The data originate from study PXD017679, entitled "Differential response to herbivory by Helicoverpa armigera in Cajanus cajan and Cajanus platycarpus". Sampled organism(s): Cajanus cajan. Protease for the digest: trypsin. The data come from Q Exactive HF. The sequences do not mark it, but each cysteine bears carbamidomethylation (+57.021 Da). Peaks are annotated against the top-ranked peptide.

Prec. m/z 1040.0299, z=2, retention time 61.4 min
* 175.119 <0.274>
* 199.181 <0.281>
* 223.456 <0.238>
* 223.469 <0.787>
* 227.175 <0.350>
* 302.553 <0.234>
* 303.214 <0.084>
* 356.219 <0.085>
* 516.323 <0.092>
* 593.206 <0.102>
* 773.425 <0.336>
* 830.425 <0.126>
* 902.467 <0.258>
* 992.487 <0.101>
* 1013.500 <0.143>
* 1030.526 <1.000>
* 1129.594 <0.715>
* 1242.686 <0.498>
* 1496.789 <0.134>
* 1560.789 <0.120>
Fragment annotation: {"175.119": "y1+ +R", "303.214": "y2+ +K", "516.323": "y4+ +NV", "773.425": "y6+ +QE", "902.467": "y7+ +E", "1030.526": "y8+ +Q", "1129.594": "y9+ +V", "1242.686": "y10+ +L", "1560.789": "y13+ +GNM[Oxidation]", "227.175": "b2+ +LL", "356.219": "b3+ +E", "1013.500": "y8-NH3+", "1496.789": "y13-CH4SO+", "199.181": "a2+"}
Sequences that fit:
1. LLEYGNM[Oxidation]LVQEQENVKR - high
Chemical formula: C89H147N25O30S
Precursor mass error: -0.7 ppm
Bonds covered: 11 of 16
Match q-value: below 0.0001
Precursor neutral mass: 2078.045 Da